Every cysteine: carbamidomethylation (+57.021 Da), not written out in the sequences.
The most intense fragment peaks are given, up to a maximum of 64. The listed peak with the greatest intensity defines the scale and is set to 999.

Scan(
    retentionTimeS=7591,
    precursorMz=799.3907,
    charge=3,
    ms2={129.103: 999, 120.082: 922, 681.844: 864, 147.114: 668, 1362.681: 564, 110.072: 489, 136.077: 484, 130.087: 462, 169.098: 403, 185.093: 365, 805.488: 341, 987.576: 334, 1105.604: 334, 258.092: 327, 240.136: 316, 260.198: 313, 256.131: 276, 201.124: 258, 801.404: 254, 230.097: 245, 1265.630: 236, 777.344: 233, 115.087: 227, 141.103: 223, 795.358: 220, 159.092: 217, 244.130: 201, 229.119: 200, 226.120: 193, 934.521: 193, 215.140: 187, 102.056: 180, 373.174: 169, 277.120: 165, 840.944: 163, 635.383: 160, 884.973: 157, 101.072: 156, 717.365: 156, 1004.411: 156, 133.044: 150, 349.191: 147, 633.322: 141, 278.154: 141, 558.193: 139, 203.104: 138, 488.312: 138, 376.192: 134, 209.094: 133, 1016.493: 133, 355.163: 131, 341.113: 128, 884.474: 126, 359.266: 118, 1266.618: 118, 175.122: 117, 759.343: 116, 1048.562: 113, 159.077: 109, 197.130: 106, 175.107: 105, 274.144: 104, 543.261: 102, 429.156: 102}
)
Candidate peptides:
#1 TTAFGTSEPAAPCGNEGLFEVLK - very strong
Precursor error: +5.7 ppm
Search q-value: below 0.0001
Source protein: enoyl-[acyl-carrier-protein] reductase (ETR1, A0A1D8PIW1)
Measured neutral mass: 2395.150 Da
Peak labels: 102.056 Imm-E, 120.082 Imm-F, 129.103 y1-H2O, 130.087 y1-NH3, 133.044 Imm-C(cam), 141.103 PA-CO internal, 147.114 y1, 159.077 GT internal, 169.098 PA internal, 175.107 a2, 185.093 b2-H2O, 201.124 EV-CO internal, 203.104 b2, 229.119 EV internal, 230.097 PC-CO internal, 240.136 PAA internal, 256.131 b3-H2O, 258.092 PC internal, 260.198 y2, 274.144 b3, 277.120 FE internal, 359.266 y3, 376.192 FEV internal, 429.156 PCGN internal, 488.312 y4, 633.322 y11^2, 635.383 y5, 681.844 y12^2, 717.365 y13^2, 777.344 b8-H2O, 795.358 b8, 801.404 y15^2, 805.488 y7, 934.521 y8, 1048.562 y9, 1105.604 y10, 1265.630 y11, 1362.681 y12

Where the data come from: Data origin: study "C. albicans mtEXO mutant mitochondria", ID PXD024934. Derived from Candida albicans. Experimental condition: material: isolated mitochondria; extract: FASP trypsin digest. Digestion protease: trypsin. The measurements used LTQ Orbitrap Elite as the mass spectrometer and HCD for fragmentation.